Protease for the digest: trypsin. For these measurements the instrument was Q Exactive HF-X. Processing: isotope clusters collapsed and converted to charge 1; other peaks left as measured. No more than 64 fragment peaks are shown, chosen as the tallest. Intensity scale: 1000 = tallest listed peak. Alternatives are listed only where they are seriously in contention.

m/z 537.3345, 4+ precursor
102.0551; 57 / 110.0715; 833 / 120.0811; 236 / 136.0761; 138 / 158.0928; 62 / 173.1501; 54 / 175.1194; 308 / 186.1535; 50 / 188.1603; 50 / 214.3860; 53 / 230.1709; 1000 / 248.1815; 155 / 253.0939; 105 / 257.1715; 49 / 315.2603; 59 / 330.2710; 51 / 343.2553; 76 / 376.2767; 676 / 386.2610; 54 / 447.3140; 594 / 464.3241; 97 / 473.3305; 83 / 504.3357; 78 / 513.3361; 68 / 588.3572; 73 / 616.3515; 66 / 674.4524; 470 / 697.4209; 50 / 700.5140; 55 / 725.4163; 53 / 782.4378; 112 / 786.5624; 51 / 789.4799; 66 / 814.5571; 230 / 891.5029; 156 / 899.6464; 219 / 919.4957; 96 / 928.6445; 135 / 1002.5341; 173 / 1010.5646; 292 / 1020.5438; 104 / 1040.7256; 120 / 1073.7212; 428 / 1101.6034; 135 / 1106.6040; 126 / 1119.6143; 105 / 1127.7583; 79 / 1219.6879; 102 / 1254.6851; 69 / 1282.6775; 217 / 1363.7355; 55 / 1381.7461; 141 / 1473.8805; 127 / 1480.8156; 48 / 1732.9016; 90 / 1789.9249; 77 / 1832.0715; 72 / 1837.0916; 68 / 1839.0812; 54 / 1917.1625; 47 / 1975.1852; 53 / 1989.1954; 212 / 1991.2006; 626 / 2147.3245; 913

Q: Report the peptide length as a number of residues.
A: 13 residues.

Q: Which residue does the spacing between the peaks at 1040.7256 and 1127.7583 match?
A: The spacing of 87.0327 matches serine (S), whose residue mass is 87.0320.

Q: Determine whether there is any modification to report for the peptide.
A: Yes, report a TMT 6/10/11-plex tag on the N-terminus, a TMT 6/10/11-plex tag on K2 and a TMT 6/10/11-plex tag on K11.

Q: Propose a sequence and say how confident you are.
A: (tmt)-IK(tmt)NIISTEDAK(tmt)AR (confidence 0.99)

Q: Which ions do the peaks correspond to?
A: 175.1194: y1 | 674.4524: y4 | 789.4799: y5 | 1106.6040: y8 | 1219.6879: y9 | 343.2553: b1 | 700.5140: b2 | 814.5571: b3 | 464.3241: b4(2+) | 1040.7256: b5 | 1127.7583: b6 | 158.0928: y1-NH3 | 315.2603: a1 | 786.5624: a3 | 102.0551: imm. E | 230.1709: intact tag

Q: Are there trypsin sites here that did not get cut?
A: It contains 2, located after K2 and K11.

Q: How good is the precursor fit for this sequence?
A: The calculated value is m/z 537.3345, and the resulting error is 0.0 ppm.

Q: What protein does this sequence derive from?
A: Splicing factor C9orf78 (C9orf78, Q9NZ63), residues 184 to 196.